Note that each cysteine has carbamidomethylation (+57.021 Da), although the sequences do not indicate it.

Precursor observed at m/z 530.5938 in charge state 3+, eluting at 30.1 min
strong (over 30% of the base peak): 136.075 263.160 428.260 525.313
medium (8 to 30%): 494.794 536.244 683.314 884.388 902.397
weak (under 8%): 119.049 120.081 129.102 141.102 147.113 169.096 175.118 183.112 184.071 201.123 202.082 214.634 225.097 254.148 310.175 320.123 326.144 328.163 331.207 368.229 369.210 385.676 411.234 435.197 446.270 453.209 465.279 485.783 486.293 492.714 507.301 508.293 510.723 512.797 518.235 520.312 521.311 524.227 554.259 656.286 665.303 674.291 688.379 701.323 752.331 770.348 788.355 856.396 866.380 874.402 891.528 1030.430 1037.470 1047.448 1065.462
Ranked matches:
#1 EVSHTFSNYPPGVR (99%)
Chemical formula: C71H104N20O22
Neutral mass: 1588.760 Da
Explained peaks: y1 +R 175.118; y3 +GV 331.207; y4 +P 428.260; y4^2+ 214.634; y5 +P 525.313; y5^2+ 263.160; y6 +Y 688.379; b4 453.209; b5 +T 554.259; b6 +F 701.323; b7 +S 788.355; b8 +N 902.397; b9 +Y 1065.462; y4-NH3 411.234; b4-H2O 435.197; b5-H2O 536.244; b6-H2O 683.314; b7-H2O 770.348; b7-H2O^2+ 385.676; b8-H2O 884.388; b9-H2O 1047.448; b9-H2O^2+ 524.227; a2 201.123; a8 874.402; a9 1037.470; internal-SN-H2O 184.071; internal-SN 202.082; internal-SH 225.097; internal-PGV 254.148; internal-SHT 326.144; Imm-F 120.081; Imm-Y 136.075

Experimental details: The experiment used HCD for fragmentation. The peptides are synthetic standards.